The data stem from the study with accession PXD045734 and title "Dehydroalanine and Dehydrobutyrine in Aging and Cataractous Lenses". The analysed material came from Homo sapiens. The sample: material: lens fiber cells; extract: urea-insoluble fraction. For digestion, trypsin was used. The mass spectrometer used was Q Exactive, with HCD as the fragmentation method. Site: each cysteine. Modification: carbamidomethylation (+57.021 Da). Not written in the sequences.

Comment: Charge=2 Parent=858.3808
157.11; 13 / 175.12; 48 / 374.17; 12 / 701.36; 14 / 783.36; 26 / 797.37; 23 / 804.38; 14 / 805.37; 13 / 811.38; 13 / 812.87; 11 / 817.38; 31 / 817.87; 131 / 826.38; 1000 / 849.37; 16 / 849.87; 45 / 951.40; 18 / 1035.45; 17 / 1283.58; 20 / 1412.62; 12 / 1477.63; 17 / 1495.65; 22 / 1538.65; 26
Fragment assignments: 157.11 is y1-H2O, 175.12 is y1, 374.17 is y3-NH3, 701.36 is y6, 826.38 is p-CH4SO²⁺, 849.37 is p-H2O²⁺, 849.87 is p-NH3²⁺, 951.40 is b8-CH4SO, 1035.45 is y9, 1283.58 is y11, 1495.65 is y13-CH4SO
Best match: RM[Oxidation]EFTSSCPNVSER
Assignment confidence: fairly confident
Modifications: oxidation on M2
Monoisotopic mass: 1714.7403 Da
Matched intensity: 80%
Backbone bonds with an ion: 4 of 13
Source protein: Beta-crystallin A3 (CRYBA1, P05813)
Order taken from the database: R1-E3, F4-T5, S6-C8, P9-E13